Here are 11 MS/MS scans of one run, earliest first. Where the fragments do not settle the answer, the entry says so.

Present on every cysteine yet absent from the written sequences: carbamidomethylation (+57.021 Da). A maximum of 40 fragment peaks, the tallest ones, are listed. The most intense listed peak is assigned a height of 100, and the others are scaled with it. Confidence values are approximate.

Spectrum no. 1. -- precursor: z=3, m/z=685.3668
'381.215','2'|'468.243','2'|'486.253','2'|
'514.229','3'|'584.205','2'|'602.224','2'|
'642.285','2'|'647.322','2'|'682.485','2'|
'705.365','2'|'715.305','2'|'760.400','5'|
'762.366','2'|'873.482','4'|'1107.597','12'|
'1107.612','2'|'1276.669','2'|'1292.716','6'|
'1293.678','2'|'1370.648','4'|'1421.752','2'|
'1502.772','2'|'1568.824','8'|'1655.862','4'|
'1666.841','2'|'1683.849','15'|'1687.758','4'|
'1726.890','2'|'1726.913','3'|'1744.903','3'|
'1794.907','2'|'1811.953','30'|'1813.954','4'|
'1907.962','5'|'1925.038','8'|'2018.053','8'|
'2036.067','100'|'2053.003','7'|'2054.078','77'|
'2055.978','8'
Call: EIKDFEGKPHILEHAYK
Match confidence: confident, 99%
Fragment ions:
ion	m/z
y3	381.215
y5	647.322
y6	760.400
y7	873.482
y9	1107.597
y11	1292.716
y12	1421.752
y13	1568.824
y14	1683.849
y15	1811.953
y16	1925.038
b4	486.253
b6	762.366
b15	1744.903
b16	1907.962
y14-NH3	1666.841
y15-NH3	1794.907
b4-H2O	468.243
b11-H2O	1276.669
b14-H2O	1655.862
b15-H2O	1726.890
precursor	2054.078

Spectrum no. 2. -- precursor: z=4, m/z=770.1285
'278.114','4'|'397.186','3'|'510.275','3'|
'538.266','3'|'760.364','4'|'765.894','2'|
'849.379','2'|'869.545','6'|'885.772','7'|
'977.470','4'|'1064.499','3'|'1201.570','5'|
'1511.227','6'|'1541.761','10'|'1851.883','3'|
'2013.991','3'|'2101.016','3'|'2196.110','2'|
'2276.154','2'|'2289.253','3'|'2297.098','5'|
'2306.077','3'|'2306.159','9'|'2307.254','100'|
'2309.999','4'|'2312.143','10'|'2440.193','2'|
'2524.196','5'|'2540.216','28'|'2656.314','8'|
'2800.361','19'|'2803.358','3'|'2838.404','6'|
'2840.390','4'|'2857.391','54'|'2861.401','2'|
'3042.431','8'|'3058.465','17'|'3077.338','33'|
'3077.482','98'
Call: GYGFITEDKSKENIFFHSNNCTEIVK
Match confidence: fairly confident, 90%
Fragment ions:
ion	m/z
y8	977.470
y9	1064.499
y10	1201.570
y15	1851.883
y21	2540.216
y23	2800.361
y24	2857.391
b3	278.114
b5	538.266
b17	2013.991
b18	2101.016
y24-NH3	2840.390
a5	510.275
precursor	3077.482

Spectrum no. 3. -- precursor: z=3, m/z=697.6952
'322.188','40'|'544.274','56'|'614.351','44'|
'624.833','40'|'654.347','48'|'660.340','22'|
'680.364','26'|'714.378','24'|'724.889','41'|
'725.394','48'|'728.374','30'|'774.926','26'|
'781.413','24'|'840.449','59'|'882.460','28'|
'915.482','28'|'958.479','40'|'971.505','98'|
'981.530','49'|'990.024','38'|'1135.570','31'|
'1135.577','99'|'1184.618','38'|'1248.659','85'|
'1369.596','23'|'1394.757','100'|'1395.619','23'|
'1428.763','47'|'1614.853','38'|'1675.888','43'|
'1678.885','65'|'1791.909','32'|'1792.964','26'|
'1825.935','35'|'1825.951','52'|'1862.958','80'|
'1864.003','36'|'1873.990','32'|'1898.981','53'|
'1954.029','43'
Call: EVADEVSILYGGSVKPDNAK
Match confidence: fairly confident, 90%
Fragment ions:
ion	m/z
y5	544.274
y9	915.482
y11	1135.577
y12	1248.659
y12++	624.833
y14++	724.889
y17	1791.909
y18	1862.958
y6-H2O	654.347
y8-H2O	840.449
y14++ isotope	725.394

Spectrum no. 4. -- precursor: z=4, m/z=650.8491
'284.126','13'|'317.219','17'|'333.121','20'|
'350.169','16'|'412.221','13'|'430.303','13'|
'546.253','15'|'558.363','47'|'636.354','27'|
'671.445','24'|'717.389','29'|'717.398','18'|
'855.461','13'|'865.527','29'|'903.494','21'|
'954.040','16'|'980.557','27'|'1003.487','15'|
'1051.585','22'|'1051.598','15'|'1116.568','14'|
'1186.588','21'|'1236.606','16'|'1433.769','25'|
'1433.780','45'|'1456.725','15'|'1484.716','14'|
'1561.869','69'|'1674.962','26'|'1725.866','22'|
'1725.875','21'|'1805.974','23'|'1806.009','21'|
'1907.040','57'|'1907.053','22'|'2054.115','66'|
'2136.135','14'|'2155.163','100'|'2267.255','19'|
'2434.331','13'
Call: MSNITFTMIKPDAVADGHIGAILGK
Match confidence: confident, 99%
Fragment ions:
ion	m/z
y3	317.219
y4	430.303
y6	558.363
y7	671.445
y9	865.527
y10	980.557
y11	1051.585
y15	1433.780
y15++	717.389
y16	1561.869
y17	1674.962
y18	1806.009
y18++	903.494
y19	1907.040
y19++	954.040
y19+++	636.354
y20	2054.115
y21	2155.163
b3	333.121
int(PDA)	284.126
int(TFT)	350.169
int(KPDA)	412.221

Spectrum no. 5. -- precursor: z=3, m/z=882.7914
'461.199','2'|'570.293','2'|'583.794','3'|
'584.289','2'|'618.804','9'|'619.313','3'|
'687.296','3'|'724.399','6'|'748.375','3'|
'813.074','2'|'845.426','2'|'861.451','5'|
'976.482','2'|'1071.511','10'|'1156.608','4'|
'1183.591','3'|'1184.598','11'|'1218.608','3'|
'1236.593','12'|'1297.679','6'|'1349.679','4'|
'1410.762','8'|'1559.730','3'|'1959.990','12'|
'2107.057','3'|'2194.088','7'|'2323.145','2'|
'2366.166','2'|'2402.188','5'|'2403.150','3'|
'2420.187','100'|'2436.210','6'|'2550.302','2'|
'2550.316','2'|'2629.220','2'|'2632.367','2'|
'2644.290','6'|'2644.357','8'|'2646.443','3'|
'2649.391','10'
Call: LLPESFPEKQQLPYDLGYAYFK
Match confidence: fairly confident, 90%
Fragment ions:
ion	m/z
y7	861.451
y8	976.482
y10	1236.593
y10++	618.804
y11	1349.679
y16	1959.990
y17	2107.057
y18	2194.088
y19	2323.145
y20	2420.187
b11	1297.679
b12	1410.762
y20-H2O	2402.188
y20-NH3	2403.150
int(PESFPE)	687.296
int(PEKQQL)	724.399

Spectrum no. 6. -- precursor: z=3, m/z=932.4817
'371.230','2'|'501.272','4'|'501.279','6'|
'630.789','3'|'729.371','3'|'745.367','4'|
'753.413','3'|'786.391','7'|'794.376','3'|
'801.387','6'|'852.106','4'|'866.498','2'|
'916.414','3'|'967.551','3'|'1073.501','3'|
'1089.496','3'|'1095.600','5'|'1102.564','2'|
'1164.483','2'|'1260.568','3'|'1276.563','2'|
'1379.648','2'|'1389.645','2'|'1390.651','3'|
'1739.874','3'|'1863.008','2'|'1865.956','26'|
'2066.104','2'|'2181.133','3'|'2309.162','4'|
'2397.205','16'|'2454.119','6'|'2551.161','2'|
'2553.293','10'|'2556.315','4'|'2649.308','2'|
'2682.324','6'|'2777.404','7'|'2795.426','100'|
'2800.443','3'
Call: LEGVSEDVVKGTEEDIQTLTDKYVK
Match confidence: confident, 99%
Fragment ions:
ion	m/z
y6	753.413
y7	866.498
y8	967.551
y9	1095.600
y15	1739.874
y18	2066.104
y19	2181.133
y21	2397.205
y23	2553.293
y24	2682.324
b15++	794.376
b24	2649.308
precursor	2795.426
Looks chimeric with: NM[Oxidation]VTGAAQMDGAILVCAATDGPMPQTR/3 at m/z 931.44, with y4 501.279, y6 729.371, y7 786.391, y10 1073.501, b13 1276.563, b14 1389.645

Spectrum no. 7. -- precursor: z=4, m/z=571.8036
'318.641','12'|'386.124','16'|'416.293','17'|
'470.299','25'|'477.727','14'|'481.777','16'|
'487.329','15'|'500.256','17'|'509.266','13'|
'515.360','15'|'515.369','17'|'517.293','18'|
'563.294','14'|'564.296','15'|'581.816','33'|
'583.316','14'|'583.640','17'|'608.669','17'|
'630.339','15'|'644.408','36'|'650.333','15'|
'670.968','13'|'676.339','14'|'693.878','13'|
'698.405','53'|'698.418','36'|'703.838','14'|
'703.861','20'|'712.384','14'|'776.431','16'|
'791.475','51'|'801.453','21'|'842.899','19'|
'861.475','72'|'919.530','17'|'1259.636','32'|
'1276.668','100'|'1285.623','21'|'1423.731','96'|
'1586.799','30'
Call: KLDILDYFNENQFEVLKR
Match confidence: confident, 99%
Fragment ions:
ion	m/z
y3	416.293
y4	515.369
y5	644.408
y6	791.475
y7	919.530
y8++	517.293
y9++	581.816
y10	1276.668
y11	1423.731
y11++	712.384
y12	1586.799
b4	470.299
b6	698.405
b7	861.475
y10-NH3	1259.636
y11-NH3++	703.861
y13-NH3++	842.899

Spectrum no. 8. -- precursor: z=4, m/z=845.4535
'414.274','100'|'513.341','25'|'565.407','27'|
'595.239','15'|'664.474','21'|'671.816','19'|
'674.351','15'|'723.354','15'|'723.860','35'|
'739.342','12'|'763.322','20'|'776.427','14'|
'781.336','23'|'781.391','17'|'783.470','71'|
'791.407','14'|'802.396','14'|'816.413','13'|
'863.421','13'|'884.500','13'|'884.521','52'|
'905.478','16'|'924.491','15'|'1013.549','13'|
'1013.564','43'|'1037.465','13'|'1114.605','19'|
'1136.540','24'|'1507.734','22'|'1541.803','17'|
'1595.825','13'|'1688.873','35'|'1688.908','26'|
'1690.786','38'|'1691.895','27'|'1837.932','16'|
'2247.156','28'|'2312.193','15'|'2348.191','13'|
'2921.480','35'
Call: TSYNESVTDEFIKPIILVNTTETGNVVPVAK
Match confidence: fairly confident, 90%
Fragment ions:
ion	m/z
y4	414.274
y5	513.341
y8	783.470
y9	884.521
y10	1013.564
y11	1114.605
y29++	1595.825
b5	595.239
b7	781.336
b16	1837.932
b7-H2O	763.322
b20-H2O	2247.156
b21-H2O	2348.191

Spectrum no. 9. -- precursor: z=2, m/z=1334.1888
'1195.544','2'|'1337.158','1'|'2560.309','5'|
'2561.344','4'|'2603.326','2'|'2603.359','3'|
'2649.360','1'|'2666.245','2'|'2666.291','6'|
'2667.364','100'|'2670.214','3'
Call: M[Oxidation]MSQVLDGAVFPGIQGGPLEHVIAGK
Match confidence: doubtful, 35%
Other candidates: MM[Oxidation]SQVLDGAVFPGIQGGPLEHVIAGK [doubtful, 20%]
The doubt is over which residue is modified.
Fragment ions under the best match:
ion	m/z
b11	1195.544
precursor	2667.364

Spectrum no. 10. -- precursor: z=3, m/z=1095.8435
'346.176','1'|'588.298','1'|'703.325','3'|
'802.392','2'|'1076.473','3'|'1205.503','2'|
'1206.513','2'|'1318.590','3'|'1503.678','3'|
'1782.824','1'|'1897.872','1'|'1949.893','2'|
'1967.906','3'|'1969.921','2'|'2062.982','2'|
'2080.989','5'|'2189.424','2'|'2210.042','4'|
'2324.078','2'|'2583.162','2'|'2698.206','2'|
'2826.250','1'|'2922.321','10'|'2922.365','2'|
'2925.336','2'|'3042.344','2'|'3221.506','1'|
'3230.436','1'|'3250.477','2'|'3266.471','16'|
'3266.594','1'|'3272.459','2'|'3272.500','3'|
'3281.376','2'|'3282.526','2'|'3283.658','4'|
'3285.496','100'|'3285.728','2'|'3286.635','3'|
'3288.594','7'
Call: YSIPFFM[Oxidation]HPVSEMSLNALENCVDENTPK
Match confidence: tentative, 45%
Other candidates: YSIPFFMHPVSEM[Oxidation]SLNALENCVDENTPK [tentative, 40%]
The doubt is over which residue is modified.
Fragment ions under the best match:
ion	m/z
y5	588.298
y6	703.325
y7	802.392
y9	1076.473
y10	1205.503
y11	1318.590
y13	1503.678
y25	2922.321
b15	1782.824
b17	1967.906
b18	2080.989
b19	2210.042
b20	2324.078
b22	2583.162
b23	2698.206
b26	3042.344
b3-H2O	346.176
b17-H2O	1949.893
b18-H2O	2062.982
precursor	3285.496
y10 isotope	1206.513

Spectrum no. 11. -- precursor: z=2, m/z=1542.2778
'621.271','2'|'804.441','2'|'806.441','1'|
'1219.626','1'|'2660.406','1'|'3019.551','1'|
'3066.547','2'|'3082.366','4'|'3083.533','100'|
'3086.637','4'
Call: M[Oxidation]NYPVIEYQTNGANVAAAATAIGGDLLTTK
Match confidence: tentative, 60%
Fragment ions:
ion	m/z
y8	804.441
b5	621.271
precursor	3083.533

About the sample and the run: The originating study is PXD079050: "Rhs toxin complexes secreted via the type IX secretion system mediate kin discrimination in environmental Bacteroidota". Sampled organism(s): Chryseobacterium nematophagum. The study asks how Rhs toxin complexes (RtnA, RtnB, RtnC) of Chryseobacterium nematophagum are secreted and whether secretion depends on the type IX secretion system. Culture supernatant proteins (secretomes) from wild type and a T9SS mutant were compared by label-free proteomics, three replicates each. Conditions of this sample: material: culture supernatant (secreted proteins); time: overnight culture; extract: TCA precipitation. Digest: trypsin. Source instrument: timsTOF HT.